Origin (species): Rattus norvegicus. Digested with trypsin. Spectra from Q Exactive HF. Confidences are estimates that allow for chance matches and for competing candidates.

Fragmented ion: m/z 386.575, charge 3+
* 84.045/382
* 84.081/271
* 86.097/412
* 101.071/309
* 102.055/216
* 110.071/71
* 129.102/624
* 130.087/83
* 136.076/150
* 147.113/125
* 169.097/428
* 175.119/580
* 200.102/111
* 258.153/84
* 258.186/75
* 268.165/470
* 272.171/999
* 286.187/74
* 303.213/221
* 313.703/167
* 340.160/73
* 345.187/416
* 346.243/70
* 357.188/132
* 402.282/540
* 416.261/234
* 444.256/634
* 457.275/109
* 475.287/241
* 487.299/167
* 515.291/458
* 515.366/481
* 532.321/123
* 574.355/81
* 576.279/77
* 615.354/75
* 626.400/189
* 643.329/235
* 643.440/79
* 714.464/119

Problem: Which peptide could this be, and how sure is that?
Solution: {"RSTVAQLVKR": "near certain, 99%"}

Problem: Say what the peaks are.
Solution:
84.045  imm Q-NH3
84.081  imm K-NH3
86.097  imm L/I
101.071  imm Q
175.119  y1
200.102  int(AQ)
258.153  b5 2+
258.186  y4 2+
286.187  y2-NH3
303.213  y2
313.703  y5-NH3 2+
345.187  b3
402.282  y3
416.261  a4
444.256  b4
487.299  a5
515.291  b5
515.366  y4
626.400  y5-NH3
714.464  y6

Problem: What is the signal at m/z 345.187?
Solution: The annotation at m/z 345.187 is b3, which stands for the first 3 residues (RST), charge 1+.

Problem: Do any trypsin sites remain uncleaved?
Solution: 2 missed: after R1 and K9.

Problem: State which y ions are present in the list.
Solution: y1, y2, y3, y4 and y6.